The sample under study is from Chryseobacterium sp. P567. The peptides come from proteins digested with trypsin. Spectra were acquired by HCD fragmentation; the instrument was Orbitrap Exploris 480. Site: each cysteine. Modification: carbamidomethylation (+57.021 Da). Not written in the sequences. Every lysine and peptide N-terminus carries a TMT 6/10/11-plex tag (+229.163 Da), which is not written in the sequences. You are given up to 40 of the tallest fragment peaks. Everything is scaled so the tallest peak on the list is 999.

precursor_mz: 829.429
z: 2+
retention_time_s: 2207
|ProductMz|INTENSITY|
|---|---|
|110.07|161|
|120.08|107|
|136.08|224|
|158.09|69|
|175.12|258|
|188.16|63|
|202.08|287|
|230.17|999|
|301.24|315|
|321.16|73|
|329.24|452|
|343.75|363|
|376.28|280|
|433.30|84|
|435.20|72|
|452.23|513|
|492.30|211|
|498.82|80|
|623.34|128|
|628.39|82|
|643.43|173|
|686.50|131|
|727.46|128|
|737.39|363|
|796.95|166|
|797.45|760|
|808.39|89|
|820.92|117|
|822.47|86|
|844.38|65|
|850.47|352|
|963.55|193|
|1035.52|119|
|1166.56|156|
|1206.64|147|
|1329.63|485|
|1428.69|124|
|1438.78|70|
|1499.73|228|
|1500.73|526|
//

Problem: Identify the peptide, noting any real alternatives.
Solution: VYMNLLQDNYR
Assignment confidence: confident, 99%

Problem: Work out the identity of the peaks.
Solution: intact tag at 230.17, y3 at 452.23, y10 at 1329.63, b1 at 329.24, b4 at 737.39, b5 at 850.47, a1 at 301.24, y1 at 175.12, Y immonium at 136.08, b2 at 492.30, b6 at 963.55, y9 at 1166.56, b8 at 1206.64, b3 at 623.34, y8 at 1035.52, prec-NH3²⁺ at 820.92, y6 at 808.39, a5 at 822.47, y2-NH3 at 321.16, y3-NH3 at 435.20, y1-NH3 at 158.09